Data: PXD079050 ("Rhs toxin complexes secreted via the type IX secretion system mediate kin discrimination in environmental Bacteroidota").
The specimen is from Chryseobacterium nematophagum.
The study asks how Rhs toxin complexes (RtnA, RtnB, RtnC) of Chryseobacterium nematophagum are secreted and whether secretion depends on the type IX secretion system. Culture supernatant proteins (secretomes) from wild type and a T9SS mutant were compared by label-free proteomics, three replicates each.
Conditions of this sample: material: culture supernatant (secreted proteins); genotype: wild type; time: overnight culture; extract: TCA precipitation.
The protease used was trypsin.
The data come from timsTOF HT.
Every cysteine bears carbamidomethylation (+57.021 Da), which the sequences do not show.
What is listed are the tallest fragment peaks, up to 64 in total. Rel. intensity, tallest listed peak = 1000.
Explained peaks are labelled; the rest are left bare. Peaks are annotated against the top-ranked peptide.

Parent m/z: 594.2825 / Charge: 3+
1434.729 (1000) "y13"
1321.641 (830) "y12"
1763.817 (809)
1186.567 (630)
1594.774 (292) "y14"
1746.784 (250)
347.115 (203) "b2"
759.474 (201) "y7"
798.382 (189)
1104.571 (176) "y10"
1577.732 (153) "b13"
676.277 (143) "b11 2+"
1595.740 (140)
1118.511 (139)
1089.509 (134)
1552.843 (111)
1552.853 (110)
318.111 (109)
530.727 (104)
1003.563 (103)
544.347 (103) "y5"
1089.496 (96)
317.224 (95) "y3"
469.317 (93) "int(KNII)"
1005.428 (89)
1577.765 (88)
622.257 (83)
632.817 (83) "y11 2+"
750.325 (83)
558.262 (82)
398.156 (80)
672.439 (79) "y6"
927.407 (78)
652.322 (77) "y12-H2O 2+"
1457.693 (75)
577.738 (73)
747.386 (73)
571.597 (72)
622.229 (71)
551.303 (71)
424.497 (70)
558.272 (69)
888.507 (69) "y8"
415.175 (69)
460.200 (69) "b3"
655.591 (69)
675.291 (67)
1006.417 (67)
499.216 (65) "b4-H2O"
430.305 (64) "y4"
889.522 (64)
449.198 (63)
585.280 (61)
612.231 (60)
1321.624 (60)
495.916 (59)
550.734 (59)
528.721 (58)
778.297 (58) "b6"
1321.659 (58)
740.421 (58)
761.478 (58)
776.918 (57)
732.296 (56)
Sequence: WCIGCTDESKNIIGK
Match confidence: confident, 99%
Elemental formula: C75H121N21O25S2
Monoisotopic mass: 1779.8284 Da
Precursor error: -1.5 ppm
Bonds covered: 13 of 14
Source protein: Superoxide dismutase family protein (D1631_03185, A0A3M7TDQ3)